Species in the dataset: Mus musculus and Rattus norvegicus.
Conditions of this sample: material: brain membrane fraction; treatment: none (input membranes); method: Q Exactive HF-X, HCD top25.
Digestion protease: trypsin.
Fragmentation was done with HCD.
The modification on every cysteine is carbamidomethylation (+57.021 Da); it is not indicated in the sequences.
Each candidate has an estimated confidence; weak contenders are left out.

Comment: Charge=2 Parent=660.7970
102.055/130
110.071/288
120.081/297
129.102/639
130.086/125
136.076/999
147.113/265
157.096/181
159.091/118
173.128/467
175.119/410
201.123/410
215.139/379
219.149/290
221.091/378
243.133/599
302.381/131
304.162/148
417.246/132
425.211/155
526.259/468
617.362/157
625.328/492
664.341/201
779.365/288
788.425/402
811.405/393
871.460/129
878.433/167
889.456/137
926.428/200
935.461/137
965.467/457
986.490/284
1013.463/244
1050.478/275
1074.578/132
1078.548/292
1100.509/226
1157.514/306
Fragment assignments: imm(Y) (136.076), imm(W) (159.091), y1 (175.119), b2 (221.091), y5-18^2 (304.162), y3 (425.211), y4 (526.259), y5 (625.328), y6 (811.405), y7 (926.428), y8 (1013.463), y9 (1100.509), y10 (1157.514)
Top candidate: YGSSDWVTSYR (0.99)
Monoisotopic mass: 1319.5782 Da; Error: +0.9 ppm; Share of listed intensity explained: 38%; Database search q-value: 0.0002; Measured neutral mass: 1319.579 Da; Stretches of unproven order: S9-Y10
Likely also present: GVIDM(+15.99)GNSLIER, charge 2, m/z 660.33; its peaks: b2 (157.096), y3 (417.246), y5 (617.362), y7 (788.425), y8 (935.461), y9 (1050.478)